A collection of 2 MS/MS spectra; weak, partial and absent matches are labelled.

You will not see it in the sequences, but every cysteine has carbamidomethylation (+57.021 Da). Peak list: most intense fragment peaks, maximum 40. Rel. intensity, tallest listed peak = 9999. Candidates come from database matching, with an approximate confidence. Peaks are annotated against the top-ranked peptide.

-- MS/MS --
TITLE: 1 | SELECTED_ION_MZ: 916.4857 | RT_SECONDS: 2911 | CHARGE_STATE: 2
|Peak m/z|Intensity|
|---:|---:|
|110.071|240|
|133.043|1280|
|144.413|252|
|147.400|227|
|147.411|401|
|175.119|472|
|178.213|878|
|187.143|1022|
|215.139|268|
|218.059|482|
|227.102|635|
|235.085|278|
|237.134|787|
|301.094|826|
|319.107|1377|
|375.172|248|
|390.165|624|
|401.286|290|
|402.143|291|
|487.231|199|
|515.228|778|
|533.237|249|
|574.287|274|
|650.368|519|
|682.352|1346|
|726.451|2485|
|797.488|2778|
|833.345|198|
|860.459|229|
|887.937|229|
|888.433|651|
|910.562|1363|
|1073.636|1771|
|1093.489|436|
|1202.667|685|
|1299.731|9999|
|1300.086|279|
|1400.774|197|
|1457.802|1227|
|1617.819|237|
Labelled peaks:
mz,ion
175.119,y1
401.286,y3
726.451,y6
797.488,y7
910.562,y8
1073.636,y9
1202.667,y10
1299.731,y11
650.368,y11++
1400.774,y12
1457.802,y13
1617.819,y14
215.139,b2
375.172,b3
533.237,b5
515.228,b5-H2O
187.143,a2
218.059,internal CG
227.102,internal PE
301.094,internal CGT-H2O
319.107,internal CGT
390.165,internal PEY
574.287,internal PEYIA
133.043,imm. C(cam)
Top candidate: TLCGTPEYIAPEVLLR
Est. probability: 99%
Chemical formula: C82H134N20O25S
Precursor mass error: +1.0 ppm
Cleavages seen: 11 of 15
Neutral mass: 1830.957 Da

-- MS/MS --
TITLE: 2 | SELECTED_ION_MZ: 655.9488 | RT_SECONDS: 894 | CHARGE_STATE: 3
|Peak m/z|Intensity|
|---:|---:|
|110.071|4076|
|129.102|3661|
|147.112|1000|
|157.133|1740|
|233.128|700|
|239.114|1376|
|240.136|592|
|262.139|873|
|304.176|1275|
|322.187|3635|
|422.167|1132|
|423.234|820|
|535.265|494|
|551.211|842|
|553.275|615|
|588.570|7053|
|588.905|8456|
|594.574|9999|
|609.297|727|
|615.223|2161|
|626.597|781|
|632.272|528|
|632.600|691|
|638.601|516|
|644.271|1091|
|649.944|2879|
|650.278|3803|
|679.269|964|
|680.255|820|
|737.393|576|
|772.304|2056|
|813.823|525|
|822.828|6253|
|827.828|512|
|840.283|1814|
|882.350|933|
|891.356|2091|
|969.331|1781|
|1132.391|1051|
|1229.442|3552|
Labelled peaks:
mz,ion
147.112,y1
262.139,y2
422.167,y3
551.211,y4
680.255,y5
840.283,y6
969.331,y7
1132.391,y8
1229.442,y9
615.223,y9++
679.269,y10++
772.304,y12++
822.828,y13++
891.356,y14++
594.574,y14+++
632.272,y15+++
322.187,b3
423.234,b4
609.297,b6
737.393,b7
129.102,y1-H2O
813.823,y13-H2O++
882.350,y14-H2O++
304.176,b3-H2O
157.133,a2
649.944,precursor-H2O+++
650.278,precursor-NH3+++
239.114,internal HT
110.071,imm. H
632.600,y15+++ 13C
Top candidate: ALHTGEKPYECEECDK
Est. probability: 75%
Could also be: ALHTADKPYECEECDK (20%)
The evidence is split between these peptides.
Neutral mass: 1964.825 Da

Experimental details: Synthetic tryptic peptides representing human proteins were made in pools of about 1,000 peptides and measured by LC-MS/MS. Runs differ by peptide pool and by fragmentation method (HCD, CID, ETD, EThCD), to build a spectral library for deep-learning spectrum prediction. Experimental condition: run type: standard; material: synthetic tryptic peptide pool. The mass spectrometer used was Orbitrap Fusion ETD, with HCD as the fragmentation method. Source: synthetic peptides.